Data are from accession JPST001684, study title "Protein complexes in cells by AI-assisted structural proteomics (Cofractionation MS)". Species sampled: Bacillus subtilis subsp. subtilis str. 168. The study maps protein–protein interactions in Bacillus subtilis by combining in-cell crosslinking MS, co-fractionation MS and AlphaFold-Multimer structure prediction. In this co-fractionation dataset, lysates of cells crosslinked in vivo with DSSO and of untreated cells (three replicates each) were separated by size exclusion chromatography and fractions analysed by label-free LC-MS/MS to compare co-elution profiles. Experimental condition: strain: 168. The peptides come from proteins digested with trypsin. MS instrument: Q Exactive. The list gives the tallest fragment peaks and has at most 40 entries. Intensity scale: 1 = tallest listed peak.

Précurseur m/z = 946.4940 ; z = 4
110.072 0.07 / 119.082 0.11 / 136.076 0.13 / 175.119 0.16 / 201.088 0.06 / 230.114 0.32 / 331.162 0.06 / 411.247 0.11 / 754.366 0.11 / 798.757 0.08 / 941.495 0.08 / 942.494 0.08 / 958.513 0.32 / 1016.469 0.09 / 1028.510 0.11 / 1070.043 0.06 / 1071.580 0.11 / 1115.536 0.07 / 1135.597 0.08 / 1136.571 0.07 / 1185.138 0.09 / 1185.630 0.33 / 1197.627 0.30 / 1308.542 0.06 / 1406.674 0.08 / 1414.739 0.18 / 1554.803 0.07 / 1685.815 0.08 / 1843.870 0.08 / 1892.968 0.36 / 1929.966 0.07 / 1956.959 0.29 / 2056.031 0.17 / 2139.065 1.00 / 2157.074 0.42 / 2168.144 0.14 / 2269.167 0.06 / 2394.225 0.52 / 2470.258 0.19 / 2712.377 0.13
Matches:
* DRVYFSEVSPRPHDTGLVTLVTQNLSEFALHVR [90%]
PTMs: none | Formula: C169H264N48O51 | Calculated mass: 3781.9540 Da | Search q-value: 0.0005 | Protein match: Formate-dependent phosphoribosylglycinamide formyltransferase (purT, P39771) | Protein positions: 265-297 | Protein's organism: Bacillus subtilis
Fragment matches: {"110.072": "Imm-H", "136.076": "Imm-Y", "175.119": "y1+", "230.114": "int TQ", "411.247": "y3+", "941.495": "y8-NH3+", "942.494": "b25+++", "958.513": "y8+", "1028.510": "b18++", "1070.043": "b19-H2O++", "1071.580": "y9+", "1135.597": "b20++", "1185.630": "y10+", "1414.739": "y12+", "1685.815": "b14+", "1843.870": "b16+", "1956.959": "b17+", "2056.031": "b18+", "2139.065": "b19-H2O+", "2157.074": "b19+", "2470.258": "b22+", "2712.377": "b24+"}